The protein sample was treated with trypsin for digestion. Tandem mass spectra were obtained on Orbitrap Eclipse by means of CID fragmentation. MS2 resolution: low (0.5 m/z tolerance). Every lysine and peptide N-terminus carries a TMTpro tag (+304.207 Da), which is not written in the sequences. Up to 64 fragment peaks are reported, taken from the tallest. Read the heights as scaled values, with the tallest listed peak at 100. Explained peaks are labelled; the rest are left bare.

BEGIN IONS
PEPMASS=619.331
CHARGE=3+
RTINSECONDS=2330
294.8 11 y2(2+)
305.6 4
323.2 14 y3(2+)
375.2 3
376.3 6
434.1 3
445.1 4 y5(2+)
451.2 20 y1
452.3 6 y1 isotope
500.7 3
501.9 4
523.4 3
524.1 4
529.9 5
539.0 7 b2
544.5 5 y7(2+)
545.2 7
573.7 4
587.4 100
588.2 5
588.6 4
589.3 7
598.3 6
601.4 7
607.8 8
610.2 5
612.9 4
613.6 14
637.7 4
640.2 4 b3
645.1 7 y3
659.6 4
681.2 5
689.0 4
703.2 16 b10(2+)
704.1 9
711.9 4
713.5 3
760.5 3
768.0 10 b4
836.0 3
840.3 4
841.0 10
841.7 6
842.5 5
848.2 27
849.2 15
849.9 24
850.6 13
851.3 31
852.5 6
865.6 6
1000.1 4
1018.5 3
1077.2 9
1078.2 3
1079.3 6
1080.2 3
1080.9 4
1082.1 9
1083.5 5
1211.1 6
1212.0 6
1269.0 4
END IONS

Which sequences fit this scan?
{"SFTQAQEDGHK": 0.99}

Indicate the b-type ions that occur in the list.
b2, b3, b4 and b10.

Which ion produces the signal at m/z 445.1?
The annotation at m/z 445.1 is y5(2+), which stands for the last 5 residues (EDGHK), charge 2+.

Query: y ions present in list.
y1, y2, y3, y5 and y7.